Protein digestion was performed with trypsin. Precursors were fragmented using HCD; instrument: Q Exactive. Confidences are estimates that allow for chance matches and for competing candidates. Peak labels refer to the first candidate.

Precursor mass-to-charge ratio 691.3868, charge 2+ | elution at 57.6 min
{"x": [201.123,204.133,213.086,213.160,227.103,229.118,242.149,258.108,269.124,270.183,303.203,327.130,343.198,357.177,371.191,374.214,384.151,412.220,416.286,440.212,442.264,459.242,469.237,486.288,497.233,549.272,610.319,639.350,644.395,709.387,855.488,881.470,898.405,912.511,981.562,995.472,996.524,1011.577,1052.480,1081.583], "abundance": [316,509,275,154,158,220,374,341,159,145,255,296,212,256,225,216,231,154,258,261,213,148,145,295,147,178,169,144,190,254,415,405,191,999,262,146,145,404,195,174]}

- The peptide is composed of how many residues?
  It contains 14 residues.

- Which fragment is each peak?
  204.133 = y2 +GK; 303.203 = y3 +V; 416.286 = y4 +L; 644.395 = y6 +DI; 855.488 = y8 +PN; 912.511 = y9 +G; 1011.577 = y10 +V; 242.149 = b3 +IGA; 371.191 = b4 +E; 343.198 = a4; 258.108 = int. GAE; 269.124 = int. GPN; 327.130 = int. PND; 357.177 = int. GAEV; 384.151 = int. GPND; 440.212 = int. PNDI

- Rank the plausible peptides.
  * IGAEVGPNDILVGK, probability 99%

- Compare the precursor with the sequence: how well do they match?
  The calculated m/z is 691.3879, so the error is -1.6 ppm.

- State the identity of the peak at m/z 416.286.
  The ion at m/z 416.286 is y4, corresponding to the last 4 residues (LVGK), charge 1+.

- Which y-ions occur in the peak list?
  y2, y3, y4, y6, y8, y9 and y10.